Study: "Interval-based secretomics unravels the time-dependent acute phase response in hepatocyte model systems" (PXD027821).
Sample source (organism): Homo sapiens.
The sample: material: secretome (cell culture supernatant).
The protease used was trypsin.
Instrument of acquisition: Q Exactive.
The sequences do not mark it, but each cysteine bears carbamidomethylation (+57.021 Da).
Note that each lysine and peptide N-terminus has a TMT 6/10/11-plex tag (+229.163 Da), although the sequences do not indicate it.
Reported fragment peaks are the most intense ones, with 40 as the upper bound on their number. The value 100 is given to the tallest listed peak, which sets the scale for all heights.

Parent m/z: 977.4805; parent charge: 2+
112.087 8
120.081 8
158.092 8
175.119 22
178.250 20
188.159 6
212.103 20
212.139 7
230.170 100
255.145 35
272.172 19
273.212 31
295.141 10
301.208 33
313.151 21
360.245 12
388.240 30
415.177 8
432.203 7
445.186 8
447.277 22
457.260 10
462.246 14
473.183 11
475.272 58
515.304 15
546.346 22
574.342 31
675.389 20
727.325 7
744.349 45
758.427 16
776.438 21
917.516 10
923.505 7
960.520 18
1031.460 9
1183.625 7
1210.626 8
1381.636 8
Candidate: ASSVTTFTGEPNTCPR
Posterior probability: 0.99
PTMs: only the fixed ones | Chemical formula: C79[13C]4H133N22[15N]O29S | Calculated mass: 1952.9465 Da | Precursor error: -0.0 ppm | Observed mass: 1952.946 Da | Residues the ladder does not order: T8-E10, P11-T13
Fragment annotation:
112.087 8 imm R-17
120.081 8 imm F
158.092 8 y1-17
175.119 22 y1
178.250 20 ?
188.159 6 ?
212.103 20 int. PN
212.139 7 ?
230.170 100 intact tag
255.145 35 y2-17
272.172 19 y2
273.212 31 a1
295.141 10 int. PNT-18
301.208 33 b1
313.151 21 int. PNT
360.245 12 a2
388.240 30 b2
415.177 8 y3-17
432.203 7 y3
445.186 8 ?
447.277 22 a3
457.260 10 b3-18
462.246 14 ?
473.183 11 int. PNTC
475.272 58 b3
515.304 15 ?
546.346 22 a4
574.342 31 b4
675.389 20 b5
727.325 7 y6-17
744.349 45 y6
758.427 16 b6-18
776.438 21 b6
917.516 10 ?
923.505 7 b7
960.520 18 ?
1031.460 9 y9
1183.625 7 ?
1210.626 8 b10
1381.636 8 ?